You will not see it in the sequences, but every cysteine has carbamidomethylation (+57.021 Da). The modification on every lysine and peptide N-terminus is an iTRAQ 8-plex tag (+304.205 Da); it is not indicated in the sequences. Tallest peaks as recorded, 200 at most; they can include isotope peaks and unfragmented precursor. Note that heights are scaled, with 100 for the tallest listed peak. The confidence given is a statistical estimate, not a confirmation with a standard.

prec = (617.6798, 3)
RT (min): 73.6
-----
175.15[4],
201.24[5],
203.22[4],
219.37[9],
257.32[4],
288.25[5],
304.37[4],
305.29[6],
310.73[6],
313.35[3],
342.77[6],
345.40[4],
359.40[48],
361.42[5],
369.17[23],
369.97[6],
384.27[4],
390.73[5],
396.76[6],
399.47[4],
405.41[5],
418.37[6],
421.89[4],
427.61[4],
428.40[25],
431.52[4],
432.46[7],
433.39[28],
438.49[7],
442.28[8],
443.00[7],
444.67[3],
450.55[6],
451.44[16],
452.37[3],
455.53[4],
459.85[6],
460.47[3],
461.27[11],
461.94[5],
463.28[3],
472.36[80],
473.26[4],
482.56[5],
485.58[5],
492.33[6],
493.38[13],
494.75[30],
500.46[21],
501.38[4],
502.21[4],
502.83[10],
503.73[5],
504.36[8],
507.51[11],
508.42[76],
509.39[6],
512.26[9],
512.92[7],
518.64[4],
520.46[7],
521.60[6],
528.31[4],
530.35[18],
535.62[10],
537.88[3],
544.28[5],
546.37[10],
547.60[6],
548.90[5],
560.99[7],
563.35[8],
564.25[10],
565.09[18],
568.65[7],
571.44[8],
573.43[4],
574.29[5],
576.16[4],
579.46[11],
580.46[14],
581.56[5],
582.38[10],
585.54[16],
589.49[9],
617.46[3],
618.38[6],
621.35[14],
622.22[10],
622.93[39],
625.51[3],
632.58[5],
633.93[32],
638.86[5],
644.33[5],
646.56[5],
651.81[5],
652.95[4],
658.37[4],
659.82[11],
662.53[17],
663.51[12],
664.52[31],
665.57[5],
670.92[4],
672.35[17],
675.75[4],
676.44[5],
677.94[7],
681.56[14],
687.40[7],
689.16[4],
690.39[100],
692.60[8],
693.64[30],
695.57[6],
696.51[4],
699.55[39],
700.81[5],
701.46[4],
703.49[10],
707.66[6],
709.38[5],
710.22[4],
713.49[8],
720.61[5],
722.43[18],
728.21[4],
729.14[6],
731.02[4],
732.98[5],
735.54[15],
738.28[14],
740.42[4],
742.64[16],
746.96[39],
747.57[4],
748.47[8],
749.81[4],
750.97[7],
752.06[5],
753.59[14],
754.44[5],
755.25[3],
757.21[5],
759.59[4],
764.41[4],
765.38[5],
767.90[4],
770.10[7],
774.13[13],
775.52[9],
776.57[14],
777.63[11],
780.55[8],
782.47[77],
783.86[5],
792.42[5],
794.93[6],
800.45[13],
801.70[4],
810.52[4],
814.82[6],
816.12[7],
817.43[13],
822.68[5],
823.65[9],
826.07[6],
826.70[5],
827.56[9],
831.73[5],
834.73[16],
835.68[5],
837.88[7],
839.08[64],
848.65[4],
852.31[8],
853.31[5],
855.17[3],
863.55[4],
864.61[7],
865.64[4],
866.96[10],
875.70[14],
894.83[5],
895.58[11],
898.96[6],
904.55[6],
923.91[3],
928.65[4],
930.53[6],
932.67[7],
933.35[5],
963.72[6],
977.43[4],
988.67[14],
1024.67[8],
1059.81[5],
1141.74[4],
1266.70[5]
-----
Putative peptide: QFLSDEQNILALR (99%)
Molecular formula: C75[13C]7H135N22[15N]O25 | Calculated monoisotopic mass: 1850.0205 Da | Share of listed intensity explained: 31% | Cleavages seen: 12 of 12 | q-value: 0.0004 | Observed mass: 1850.018 Da | Order not fixed by the main ion series: none
Peak labels: y1 175.15, y2 288.25, y3 359.40, b1 433.39, y4 472.36, y4 iso1 473.26, b2 580.46, b2 iso1 581.56, y5 585.54, b8 2+ 633.93, b9-H2O 2+ 681.56, b9 2+ 690.39, b3 693.64, y6 699.55, b10 2+ 746.96, b4 780.55, b11 2+ 782.47, y7 827.56, b12 2+ 839.08, b5 895.58, b6 1024.67, b8 1266.70

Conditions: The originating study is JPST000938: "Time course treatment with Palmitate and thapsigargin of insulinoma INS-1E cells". Organism: Rattus rattus. Sample details: material: INS-1E insulinoma cells; strain: INS-1E. Protease used: trypsin. Run on LTQ Orbitrap Velos, fragmented with CID. Expect fragment mass errors of up to 0.5 m/z.